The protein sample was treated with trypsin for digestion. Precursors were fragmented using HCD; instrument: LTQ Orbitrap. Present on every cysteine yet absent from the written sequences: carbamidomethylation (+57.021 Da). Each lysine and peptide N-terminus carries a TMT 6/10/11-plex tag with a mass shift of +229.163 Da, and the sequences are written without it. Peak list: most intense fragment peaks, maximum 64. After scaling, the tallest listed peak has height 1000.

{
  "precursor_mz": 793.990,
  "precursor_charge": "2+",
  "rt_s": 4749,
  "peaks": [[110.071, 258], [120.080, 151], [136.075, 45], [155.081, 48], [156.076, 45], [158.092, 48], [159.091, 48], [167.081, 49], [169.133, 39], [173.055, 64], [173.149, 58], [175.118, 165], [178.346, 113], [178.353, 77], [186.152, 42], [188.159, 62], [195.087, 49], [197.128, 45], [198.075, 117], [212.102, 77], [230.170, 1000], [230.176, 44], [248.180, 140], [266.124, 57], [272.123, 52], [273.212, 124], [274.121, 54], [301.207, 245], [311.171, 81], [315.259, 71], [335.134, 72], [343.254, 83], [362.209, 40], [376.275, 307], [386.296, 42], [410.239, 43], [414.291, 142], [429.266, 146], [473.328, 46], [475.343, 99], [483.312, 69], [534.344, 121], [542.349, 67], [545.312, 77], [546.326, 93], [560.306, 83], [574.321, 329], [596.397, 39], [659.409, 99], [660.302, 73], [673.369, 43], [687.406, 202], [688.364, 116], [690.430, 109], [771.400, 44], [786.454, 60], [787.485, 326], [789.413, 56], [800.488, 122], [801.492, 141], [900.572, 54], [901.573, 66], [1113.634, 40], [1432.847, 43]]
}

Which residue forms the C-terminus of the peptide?
That is lysine (K).

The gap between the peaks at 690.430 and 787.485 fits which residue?
The spacing of 97.055 matches proline (P), whose residue mass is 97.053.

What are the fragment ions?
230.17 -> whole tag, 273.21 -> a1, 301.21 -> b1, 311.17 -> internal PGVG, 376.28 -> y1, 386.30 -> a2, 414.29 -> b2, 534.34 -> y3, 546.33 -> a3, 574.32 -> b3, 659.41 -> a4, 687.41 -> b4, 690.43 -> y5, 787.49 -> y6, 800.49 -> b5, 900.57 -> y7

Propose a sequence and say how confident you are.
ALCILPGVGTK
Confidence: 0.99

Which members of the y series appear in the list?
y1, y3, y5, y6 and y7.

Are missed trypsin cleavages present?
None present.

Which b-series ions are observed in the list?
b1, b2, b3, b4 and b5.

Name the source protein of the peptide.
N-glycosylase/DNA lyase (OGG1, O15527, Homo sapiens), residues 239 to 249.